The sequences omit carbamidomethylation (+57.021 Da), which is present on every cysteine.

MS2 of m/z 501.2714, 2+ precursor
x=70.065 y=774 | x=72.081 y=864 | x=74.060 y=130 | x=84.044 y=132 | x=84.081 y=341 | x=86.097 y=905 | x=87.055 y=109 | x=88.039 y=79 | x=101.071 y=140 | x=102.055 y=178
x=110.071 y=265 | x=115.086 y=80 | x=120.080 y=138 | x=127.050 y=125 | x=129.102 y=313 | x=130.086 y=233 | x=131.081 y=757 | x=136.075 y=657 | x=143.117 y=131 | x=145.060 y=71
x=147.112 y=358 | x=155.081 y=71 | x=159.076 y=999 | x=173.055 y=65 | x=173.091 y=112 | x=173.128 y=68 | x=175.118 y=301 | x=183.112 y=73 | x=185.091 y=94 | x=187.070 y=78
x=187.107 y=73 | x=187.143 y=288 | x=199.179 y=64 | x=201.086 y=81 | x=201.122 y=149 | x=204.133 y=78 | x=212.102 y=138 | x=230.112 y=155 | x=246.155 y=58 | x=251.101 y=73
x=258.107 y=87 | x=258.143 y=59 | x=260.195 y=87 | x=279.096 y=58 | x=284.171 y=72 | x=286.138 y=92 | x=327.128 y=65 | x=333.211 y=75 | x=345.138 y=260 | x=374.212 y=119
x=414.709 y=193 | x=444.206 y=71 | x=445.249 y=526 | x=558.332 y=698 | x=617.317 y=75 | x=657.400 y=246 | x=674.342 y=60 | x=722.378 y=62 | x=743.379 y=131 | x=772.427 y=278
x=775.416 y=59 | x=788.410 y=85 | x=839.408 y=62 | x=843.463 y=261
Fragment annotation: 72.081 [imm(V)], 84.044 [imm(Q-NH3)], 86.097 [imm(L/I)], 88.039 [imm(D)], 101.071 [imm(Q)], 131.081 [a2], 159.076 [b2], 175.118 [y1], 187.070 [internal AD], 212.102 [b3-H2O], 230.112 [b3], 246.155 [y2], 258.107 [internal AAD], 286.138 [internal ADV], 327.128 [b4-H2O], 345.138 [b4], 374.212 [y3], 444.206 [b5], 445.249 [y4], 558.332 [y5], 657.400 [y6], 772.427 [y7], 843.463 [y8]
Proposed sequence: SAADVIAQAR
Est. probability: 0.99
PTMs: none; Calculated monoisotopic mass: 1000.5302 Da; Backbone bonds with an ion: 8 of 9; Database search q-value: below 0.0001; From protein: Dihydropyrimidinase like 2b (DPYSL2, A0A671Z2J7); Position in protein: 344-353

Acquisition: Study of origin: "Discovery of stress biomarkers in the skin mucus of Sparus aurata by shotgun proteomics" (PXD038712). This sample is of Sparus aurata origin. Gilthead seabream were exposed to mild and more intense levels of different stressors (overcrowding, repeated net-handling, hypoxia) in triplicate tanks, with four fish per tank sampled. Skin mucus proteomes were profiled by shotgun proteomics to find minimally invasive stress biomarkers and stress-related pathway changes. Recorded for this sample: material: skin mucus; treatment: hypoxia. The peptides result from digestion with trypsin. Measurements were performed with Q Exactive as the instrument.